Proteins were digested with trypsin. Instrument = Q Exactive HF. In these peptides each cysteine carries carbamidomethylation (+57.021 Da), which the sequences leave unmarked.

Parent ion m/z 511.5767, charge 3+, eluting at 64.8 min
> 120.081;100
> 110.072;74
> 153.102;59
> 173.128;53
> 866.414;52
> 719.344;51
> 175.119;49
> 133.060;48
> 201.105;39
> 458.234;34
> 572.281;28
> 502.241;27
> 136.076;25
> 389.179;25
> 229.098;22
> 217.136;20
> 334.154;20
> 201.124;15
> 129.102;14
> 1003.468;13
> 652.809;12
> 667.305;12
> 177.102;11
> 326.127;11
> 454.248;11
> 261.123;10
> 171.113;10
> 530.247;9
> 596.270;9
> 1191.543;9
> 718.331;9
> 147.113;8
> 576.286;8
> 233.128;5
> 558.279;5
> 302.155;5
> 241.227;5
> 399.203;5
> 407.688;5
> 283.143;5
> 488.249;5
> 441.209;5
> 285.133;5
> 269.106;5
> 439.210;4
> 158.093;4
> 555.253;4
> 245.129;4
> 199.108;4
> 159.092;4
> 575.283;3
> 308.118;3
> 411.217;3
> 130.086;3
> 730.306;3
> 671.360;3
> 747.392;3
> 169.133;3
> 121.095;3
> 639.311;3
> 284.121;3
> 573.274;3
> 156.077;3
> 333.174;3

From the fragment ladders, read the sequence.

The precursor's neutral mass is 1531.708 Da, given m/z 511.5767 and charge 3+.

y ions in order from the C-terminus, measured from water plus a proton (19.018):
y1 175.119: +156.101 = R
y ion 458.234: +283.115 = a mass that would fit P + W
y ion 572.281: +114.047 = N
y ion 719.344: +147.063 = F
y ion 866.414: +147.070 = F
y ion 1003.468: +137.054 = H
y ion 1191.543: +188.075 = a mass that would fit G + M, or S + T
Last y -> MH+ (whole peptide): 341.17 = an unassigned stretch

b series (read from the N-terminus; start 1.007, a proton):
b2 229.098: +228.091 = a mass that would fit M + P, or N + N
b4 399.203: +170.105 = a mass that would fit A + V, or G + L/I
b5 530.247: +131.044 = M
b6 667.305: +137.058 = H

Between the cleavages of b 229.098 and y 1191.543, by the precursor mass: 113.08 = L/I
Between the cleavages of b 399.203 and y 1191.543, by the precursor mass: 57.02 = G

The steps fix (228.091 Da)LGMHFFN(283.115 Da)R, where a mass stands for residues that they leave open. L = Leu or Ile.

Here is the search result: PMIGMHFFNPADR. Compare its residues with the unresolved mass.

228.091 = PM (calculated 228.093)
283.115 = PAD (calculated 283.117)
Peptide mass: 1531.706 Da (calculated).

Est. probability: 99%
Peak identities:
175.119 → y(1)
458.234 → y(4)
572.281 → y(5)
719.344 → y(6)
866.414 → y(7)
1003.468 → y(8)
502.241 → y(8)++
1191.543 → y(10)
596.270 → y(10)++
652.809 → y(11)++
718.331 → y(12)++
229.098 → b(2)
399.203 → b(4)
530.247 → b(5)
667.305 → b(6)
334.154 → b(6)++
407.688 → b(7)++
158.093 → y(1)-NH3
441.209 → y(4)-NH3
555.253 → y(5)-NH3
201.105 → a(2)
639.311 → a(6)
171.113 → int(IG)
217.136 → int(MI-CO)
245.129 → int(MI)
269.106 → int(MH)
284.121 → int(PAD)
285.133 → int(HF)
302.155 → int(MIG)
326.127 → int(GMH)
439.210 → int(IGMH)
110.072 → Imm-H
120.081 → Imm-F